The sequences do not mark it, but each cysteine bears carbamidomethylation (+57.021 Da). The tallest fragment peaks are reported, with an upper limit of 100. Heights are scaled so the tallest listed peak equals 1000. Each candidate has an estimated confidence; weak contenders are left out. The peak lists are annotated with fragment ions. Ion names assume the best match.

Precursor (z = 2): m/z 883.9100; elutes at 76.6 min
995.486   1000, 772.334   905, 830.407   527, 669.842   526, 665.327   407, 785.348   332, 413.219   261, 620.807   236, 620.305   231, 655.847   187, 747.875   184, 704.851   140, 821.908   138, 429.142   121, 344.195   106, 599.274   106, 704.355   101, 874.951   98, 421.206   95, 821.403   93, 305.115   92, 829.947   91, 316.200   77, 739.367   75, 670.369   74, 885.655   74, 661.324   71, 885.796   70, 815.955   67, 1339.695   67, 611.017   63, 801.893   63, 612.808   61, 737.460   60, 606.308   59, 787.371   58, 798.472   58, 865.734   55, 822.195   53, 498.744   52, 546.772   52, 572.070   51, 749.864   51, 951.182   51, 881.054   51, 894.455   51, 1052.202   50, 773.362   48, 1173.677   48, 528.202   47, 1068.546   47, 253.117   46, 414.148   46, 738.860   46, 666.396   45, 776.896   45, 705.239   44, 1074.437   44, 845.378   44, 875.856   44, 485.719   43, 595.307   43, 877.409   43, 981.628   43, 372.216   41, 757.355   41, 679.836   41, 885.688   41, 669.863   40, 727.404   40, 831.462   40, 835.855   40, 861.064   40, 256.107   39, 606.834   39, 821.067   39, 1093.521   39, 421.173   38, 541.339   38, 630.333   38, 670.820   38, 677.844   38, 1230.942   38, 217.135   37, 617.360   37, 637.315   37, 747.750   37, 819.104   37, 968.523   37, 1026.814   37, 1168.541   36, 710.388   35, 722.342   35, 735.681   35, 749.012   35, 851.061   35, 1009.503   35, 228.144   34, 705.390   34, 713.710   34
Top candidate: no confident match

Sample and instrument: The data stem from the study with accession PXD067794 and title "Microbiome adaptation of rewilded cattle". Sample from Bos taurus. Sample conditions: material: feces; setting: rewilded free-ranging herd, forest and coastal foraging; extract: microbial cell protein, in-gel tryptic digest. The enzyme used for digestion was trypsin. Acquisition was done on timsTOF Pro.